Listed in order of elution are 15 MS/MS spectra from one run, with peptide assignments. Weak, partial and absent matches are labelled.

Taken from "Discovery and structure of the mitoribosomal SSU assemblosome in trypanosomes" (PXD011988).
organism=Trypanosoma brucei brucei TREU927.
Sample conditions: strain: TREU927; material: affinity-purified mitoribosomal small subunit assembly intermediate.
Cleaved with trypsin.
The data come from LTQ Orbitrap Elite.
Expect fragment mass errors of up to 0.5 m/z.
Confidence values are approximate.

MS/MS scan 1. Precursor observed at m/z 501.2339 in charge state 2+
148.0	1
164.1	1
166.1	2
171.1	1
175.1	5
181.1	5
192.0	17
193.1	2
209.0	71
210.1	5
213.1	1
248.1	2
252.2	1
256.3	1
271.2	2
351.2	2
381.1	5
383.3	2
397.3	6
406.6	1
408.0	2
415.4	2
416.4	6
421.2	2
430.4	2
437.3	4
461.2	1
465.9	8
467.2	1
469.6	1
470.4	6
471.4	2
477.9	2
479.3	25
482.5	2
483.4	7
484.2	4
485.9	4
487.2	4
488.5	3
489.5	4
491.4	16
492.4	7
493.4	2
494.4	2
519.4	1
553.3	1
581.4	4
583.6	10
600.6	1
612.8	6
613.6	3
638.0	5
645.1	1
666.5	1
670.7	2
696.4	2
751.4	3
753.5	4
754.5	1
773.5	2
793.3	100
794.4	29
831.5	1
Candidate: AHPDC[Carbamidomethyl]FVR 0.90
Formula: C43H64N14O12S
Cleavages seen: 3 of 7
Peaks accounted for: 175.1 -> y1; 181.1 -> a2; 192.0 -> b2-NH3; 209.0 -> b2; 397.3 -> y6++; 465.9 -> y7++; 793.3 -> y6; 794.4 -> y6 M+1

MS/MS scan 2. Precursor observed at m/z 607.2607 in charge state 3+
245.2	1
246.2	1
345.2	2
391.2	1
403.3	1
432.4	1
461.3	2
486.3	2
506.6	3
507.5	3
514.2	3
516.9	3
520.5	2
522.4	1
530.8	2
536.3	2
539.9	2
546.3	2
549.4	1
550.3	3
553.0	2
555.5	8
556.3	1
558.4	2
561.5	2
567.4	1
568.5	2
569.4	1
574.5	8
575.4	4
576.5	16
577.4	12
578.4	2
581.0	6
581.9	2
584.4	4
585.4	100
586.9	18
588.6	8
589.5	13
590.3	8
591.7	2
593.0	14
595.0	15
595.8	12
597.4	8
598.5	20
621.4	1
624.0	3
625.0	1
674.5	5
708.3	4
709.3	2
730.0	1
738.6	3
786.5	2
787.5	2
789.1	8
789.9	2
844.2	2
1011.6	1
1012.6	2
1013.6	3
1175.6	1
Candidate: not identified

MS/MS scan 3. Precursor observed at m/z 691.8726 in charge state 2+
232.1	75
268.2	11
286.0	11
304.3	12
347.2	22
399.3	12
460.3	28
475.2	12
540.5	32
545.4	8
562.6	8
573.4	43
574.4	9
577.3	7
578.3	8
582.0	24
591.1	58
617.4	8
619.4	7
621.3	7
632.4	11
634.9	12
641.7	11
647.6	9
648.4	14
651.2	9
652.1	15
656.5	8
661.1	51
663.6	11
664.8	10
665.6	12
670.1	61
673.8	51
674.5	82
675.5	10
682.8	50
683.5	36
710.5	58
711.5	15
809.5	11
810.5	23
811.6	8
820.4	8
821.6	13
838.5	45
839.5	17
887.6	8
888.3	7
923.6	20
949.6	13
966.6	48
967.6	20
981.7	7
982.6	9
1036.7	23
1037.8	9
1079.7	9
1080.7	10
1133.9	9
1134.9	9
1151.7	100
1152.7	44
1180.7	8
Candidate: SDEKHLQELKR 0.75; else SDEKLHQELKR 0.05
These differ by one swap of neighbours.
Peaks accounted for (first sequence): 304.3 -> a3; 460.3 -> b4; 545.4 -> y4; 591.1 -> y9++; 648.4 -> y10++; 656.5 -> y5-NH3; 682.8 -> p-H2O++; 710.5 -> b6; 711.5 -> b6 M+1; 810.5 -> a7; 820.4 -> b7-H2O; 838.5 -> b7; 839.5 -> b7 M+1; 923.6 -> y7; 1080.7 -> b9

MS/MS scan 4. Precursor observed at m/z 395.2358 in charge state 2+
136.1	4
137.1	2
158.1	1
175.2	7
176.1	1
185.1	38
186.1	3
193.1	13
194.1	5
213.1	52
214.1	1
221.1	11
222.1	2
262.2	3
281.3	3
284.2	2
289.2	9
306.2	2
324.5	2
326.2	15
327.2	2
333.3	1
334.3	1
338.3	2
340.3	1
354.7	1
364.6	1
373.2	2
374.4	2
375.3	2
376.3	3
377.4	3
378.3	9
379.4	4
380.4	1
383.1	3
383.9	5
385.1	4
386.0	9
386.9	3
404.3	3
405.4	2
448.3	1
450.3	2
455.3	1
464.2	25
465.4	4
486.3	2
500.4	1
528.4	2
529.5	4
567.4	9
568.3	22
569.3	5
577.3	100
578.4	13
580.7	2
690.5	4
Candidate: VLLAMSR 0.75
Peaks accounted for: 175.2 -> y1; 185.1 -> a2; 213.1 -> b2; 262.2 -> y2; 289.2 -> y5++; 326.2 -> b3; 386.0 -> p-H2O++; 464.2 -> y4; 465.4 -> y4 M+1; 577.3 -> y5; 578.4 -> y5 M+1; 690.5 -> y6

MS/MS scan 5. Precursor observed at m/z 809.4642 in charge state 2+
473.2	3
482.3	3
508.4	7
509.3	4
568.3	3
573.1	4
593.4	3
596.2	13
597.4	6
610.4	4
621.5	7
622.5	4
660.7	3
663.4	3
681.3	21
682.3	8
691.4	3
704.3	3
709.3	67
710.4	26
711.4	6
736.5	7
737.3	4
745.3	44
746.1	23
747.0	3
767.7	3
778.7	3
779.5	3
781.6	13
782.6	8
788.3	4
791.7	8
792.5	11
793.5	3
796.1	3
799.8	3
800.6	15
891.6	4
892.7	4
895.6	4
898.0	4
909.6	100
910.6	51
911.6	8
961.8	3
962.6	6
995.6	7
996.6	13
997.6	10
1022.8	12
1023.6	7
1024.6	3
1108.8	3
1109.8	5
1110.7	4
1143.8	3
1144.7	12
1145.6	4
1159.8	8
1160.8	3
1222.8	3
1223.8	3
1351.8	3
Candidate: AGVAC[Carbamidomethyl]HIPPVTVLRK 0.90
Formula: C72H124N22O18S
Cleavages seen: 4 of 14
Peaks accounted for: 568.3 -> a6; 596.2 -> b6; 597.4 -> b6 M+1; 681.3 -> a7; 691.4 -> b7-H2O; 709.3 -> b7; 710.4 -> b7 M+1; 745.3 -> y13++; 800.6 -> p-H2O++; 891.6 -> y8-H2O; 909.6 -> y8; 910.6 -> y8 M+1; 1022.8 -> y9; 1023.6 -> y9 M+1; 1159.8 -> y10; 1160.8 -> y10 M+1

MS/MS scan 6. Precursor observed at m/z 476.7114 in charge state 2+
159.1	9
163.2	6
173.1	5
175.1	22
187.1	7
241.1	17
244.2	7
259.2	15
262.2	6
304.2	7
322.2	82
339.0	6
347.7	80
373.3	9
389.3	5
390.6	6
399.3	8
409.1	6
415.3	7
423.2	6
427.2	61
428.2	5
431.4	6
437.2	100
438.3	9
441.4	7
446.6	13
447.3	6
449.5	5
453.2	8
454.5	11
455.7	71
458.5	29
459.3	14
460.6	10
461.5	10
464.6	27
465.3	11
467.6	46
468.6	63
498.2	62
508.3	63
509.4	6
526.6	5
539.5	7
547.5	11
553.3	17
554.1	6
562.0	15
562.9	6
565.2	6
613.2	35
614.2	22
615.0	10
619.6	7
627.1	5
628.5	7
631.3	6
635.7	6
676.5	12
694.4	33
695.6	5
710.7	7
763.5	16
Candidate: EEWADFR 0.90
Formula: C43H57N11O14
Cleavages seen: 5 of 6
Peaks accounted for: 159.1 -> imm(W); 175.1 -> y1; 241.1 -> b2-H2O; 259.2 -> b2; 304.2 -> y2-H2O; 322.2 -> y2; 347.7 -> y5++; 427.2 -> b3-H2O; 428.2 -> b3-H2O M+1; 437.2 -> y3; 438.3 -> y3 M+1; 467.6 -> p-H2O++; 498.2 -> b4-H2O; 508.3 -> y4; 509.4 -> y4 M+1; 631.3 -> b5; 694.4 -> y5

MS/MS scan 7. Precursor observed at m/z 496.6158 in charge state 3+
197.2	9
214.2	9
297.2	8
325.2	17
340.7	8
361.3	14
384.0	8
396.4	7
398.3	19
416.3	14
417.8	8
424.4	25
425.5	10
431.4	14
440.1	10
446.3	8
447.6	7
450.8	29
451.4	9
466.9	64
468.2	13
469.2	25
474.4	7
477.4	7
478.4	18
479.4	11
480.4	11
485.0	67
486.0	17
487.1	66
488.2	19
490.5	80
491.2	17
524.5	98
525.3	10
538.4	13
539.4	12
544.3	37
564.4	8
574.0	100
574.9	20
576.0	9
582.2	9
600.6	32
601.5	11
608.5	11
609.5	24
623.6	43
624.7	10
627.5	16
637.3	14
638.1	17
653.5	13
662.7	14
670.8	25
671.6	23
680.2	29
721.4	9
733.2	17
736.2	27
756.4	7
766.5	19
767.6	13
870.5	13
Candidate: QNVVDAFNIALRK 0.99
Formula: C66H110N20O19
Cleavages seen: 8 of 12
Peaks accounted for: 398.3 -> y3-H2O; 416.3 -> y3; 431.4 -> y7++; 466.9 -> y8++; 487.1 -> y4; 488.2 -> y4 M+1; 490.5 -> p-H2O+++; 524.5 -> y9++; 574.0 -> y10++; 600.6 -> y5; 601.5 -> y5 M+1; 623.6 -> y11++; 627.5 -> b6; 756.4 -> b7-H2O

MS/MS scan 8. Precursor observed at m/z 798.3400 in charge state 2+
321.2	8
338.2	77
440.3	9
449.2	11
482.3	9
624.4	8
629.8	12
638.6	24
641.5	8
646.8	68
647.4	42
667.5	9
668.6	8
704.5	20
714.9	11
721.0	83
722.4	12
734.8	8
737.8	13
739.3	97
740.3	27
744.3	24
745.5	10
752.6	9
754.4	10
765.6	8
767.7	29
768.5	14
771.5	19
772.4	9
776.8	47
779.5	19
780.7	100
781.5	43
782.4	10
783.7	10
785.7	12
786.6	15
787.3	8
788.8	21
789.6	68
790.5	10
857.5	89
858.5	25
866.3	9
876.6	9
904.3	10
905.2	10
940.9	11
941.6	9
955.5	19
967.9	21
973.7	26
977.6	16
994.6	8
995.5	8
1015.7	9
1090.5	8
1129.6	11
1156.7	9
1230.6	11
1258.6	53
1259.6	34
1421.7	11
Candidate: unknown

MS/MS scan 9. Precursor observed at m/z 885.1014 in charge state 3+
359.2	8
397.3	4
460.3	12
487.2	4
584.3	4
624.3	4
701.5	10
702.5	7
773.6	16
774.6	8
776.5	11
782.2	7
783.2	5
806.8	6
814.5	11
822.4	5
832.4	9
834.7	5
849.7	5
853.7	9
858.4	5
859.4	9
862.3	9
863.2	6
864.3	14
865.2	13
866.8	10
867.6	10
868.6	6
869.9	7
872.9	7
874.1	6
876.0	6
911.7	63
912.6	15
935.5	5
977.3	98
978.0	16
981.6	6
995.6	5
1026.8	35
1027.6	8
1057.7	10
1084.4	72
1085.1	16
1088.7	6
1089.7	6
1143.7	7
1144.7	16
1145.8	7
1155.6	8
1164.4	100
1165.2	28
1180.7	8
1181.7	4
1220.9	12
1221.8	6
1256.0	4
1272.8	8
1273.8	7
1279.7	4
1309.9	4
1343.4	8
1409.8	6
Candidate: AAALC[Carbamidomethyl]DVMPISEVSEVKDESTFVR 0.90
Formula: C113H185N29O40S2
Cleavages seen: 9 of 23
Peaks accounted for: 487.2 -> b5; 584.3 -> b6-H2O; 701.5 -> b7; 806.8 -> y14++; 814.5 -> b8-H2O or y21+++; 832.4 -> b8; 853.7 -> y7; 911.7 -> y16++; 977.3 -> y17++; 981.6 -> y8; 1026.8 -> y18++; 1057.7 -> b20-H2O++; 1084.4 -> y19++; 1164.4 -> y20++; 1220.9 -> y21++; 1279.7 -> y11-NH3

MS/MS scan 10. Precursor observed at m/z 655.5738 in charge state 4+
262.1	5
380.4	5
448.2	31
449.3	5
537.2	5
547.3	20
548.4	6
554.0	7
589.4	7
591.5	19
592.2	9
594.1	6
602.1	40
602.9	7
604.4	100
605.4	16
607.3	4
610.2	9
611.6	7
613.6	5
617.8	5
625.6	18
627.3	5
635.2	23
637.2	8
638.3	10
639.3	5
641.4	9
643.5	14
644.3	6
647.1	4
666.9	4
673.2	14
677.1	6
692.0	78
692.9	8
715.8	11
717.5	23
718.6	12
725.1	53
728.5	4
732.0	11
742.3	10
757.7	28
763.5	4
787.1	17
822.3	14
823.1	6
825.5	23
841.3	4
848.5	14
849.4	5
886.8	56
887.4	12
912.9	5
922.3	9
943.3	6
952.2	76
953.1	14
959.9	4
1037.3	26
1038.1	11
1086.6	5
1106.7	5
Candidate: none found

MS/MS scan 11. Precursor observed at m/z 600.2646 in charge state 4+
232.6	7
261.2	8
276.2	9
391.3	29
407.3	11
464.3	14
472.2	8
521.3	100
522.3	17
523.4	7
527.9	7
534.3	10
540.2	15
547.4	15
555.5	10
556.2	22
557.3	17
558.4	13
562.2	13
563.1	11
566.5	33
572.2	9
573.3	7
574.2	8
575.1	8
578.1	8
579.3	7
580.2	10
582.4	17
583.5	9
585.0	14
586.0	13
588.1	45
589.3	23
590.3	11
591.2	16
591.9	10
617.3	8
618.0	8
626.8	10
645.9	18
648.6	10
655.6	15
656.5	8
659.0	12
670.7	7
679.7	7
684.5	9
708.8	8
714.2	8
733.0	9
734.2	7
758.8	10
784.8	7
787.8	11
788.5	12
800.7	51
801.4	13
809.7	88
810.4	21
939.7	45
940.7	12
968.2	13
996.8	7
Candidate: no confident match

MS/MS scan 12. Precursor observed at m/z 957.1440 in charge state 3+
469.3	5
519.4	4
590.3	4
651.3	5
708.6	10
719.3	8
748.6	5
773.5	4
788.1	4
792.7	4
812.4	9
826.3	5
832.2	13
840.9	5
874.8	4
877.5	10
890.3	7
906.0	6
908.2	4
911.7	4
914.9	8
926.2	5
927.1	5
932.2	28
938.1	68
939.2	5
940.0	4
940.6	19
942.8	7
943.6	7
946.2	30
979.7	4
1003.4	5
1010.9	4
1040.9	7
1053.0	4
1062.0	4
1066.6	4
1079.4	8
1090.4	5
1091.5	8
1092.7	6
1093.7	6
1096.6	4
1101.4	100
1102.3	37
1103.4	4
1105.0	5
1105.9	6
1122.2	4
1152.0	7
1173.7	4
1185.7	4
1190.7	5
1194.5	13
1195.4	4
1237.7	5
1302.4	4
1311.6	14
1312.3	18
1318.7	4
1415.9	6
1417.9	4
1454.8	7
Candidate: no confident match

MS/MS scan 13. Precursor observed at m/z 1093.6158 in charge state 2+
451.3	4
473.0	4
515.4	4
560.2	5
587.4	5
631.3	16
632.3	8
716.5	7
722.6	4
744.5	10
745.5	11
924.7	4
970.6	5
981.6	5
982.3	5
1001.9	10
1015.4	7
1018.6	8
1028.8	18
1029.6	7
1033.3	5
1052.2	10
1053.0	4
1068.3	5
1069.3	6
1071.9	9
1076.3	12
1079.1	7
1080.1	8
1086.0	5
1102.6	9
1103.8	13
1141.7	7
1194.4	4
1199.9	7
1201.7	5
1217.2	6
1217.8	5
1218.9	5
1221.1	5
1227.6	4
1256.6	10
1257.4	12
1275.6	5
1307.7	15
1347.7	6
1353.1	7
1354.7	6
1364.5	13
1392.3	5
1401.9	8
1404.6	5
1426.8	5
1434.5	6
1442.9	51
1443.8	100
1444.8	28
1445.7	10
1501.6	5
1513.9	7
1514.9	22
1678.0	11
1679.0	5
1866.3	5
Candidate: LLLGLYAPENPNTLLLEFR 0.70
Peaks accounted for: 451.3 -> y3; 716.5 -> a7; 744.5 -> b7; 970.6 -> b9; 1102.6 -> y9; 1442.9 -> y12; 1513.9 -> y13

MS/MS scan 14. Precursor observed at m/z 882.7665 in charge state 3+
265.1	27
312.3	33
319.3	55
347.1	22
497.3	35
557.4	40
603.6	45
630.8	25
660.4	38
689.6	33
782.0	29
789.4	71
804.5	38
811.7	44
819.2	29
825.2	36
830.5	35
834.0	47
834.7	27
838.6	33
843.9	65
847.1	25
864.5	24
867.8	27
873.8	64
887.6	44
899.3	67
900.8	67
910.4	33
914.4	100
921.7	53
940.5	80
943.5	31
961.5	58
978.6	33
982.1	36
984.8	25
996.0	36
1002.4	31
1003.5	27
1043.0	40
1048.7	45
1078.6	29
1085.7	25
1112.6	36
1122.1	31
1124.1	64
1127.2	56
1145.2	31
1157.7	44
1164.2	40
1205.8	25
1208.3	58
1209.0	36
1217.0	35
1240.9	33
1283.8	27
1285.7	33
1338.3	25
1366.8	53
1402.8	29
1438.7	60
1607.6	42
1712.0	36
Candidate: none found

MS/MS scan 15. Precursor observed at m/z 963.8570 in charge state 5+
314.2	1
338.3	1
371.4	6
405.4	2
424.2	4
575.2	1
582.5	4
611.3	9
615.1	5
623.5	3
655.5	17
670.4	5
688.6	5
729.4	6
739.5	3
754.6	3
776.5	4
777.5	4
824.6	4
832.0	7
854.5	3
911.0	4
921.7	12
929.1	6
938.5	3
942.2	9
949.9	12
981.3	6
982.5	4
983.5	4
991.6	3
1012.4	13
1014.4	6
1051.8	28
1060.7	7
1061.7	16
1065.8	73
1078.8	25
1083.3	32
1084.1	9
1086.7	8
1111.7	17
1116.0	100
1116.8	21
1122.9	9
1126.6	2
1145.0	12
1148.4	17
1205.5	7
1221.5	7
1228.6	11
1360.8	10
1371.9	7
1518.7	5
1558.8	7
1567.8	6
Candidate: unassigned